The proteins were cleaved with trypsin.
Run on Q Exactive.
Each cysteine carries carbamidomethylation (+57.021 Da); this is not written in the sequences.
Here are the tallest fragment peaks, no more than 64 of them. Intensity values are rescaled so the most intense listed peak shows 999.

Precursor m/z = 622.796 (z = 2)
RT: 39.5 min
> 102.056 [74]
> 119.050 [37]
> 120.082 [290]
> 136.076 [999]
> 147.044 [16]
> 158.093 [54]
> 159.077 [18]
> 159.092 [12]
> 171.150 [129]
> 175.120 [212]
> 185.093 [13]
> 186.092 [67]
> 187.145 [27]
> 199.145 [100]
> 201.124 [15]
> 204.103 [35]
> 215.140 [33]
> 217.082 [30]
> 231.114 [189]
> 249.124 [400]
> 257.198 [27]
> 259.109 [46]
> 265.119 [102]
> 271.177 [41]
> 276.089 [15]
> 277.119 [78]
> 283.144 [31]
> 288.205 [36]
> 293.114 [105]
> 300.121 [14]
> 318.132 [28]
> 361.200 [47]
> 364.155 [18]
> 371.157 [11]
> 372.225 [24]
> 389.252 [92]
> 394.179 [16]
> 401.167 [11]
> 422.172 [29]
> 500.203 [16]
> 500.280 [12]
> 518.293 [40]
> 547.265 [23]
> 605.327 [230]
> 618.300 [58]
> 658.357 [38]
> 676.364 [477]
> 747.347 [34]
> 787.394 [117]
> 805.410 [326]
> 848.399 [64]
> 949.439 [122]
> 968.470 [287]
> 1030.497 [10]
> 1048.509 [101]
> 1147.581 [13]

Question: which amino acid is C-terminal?
Arginine (R)

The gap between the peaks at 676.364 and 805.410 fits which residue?
The residue matching the gap of 129.046 is glutamate (E), residue mass 129.043.

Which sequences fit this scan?
EFYEASETIR
Est. probability: 0.99
Runners-up: none in contention

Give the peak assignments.
  102.056 a1
  120.082 immonium F
  136.076 immonium Y
  158.093 y1-NH3
  159.077 int AS
  175.120 y1
  187.145 int TI-CO
  215.140 int TI
  217.082 int SE
  249.124 a2
  259.109 b2-H2O
  265.119 int YE-CO
  271.177 y2-NH3
  277.119 b2
  288.205 y2
  293.114 int YE
  300.121 int SET-H2O
  318.132 int SET
  372.225 y3-NH3
  389.252 y3
  422.172 b3-H2O
  500.280 y4-H2O
  518.293 y4
  605.327 y5
  658.357 y6-H2O
  676.364 y6
  787.394 y7-H2O
  805.410 y7
  968.470 y8

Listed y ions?
y1, y2, y3, y4, y5, y6, y7 and y8.

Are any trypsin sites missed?
No missed cleavages.

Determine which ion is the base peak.
The signal at m/z 136.076 corresponds to immonium Y, namely the immonium ion of tyrosine.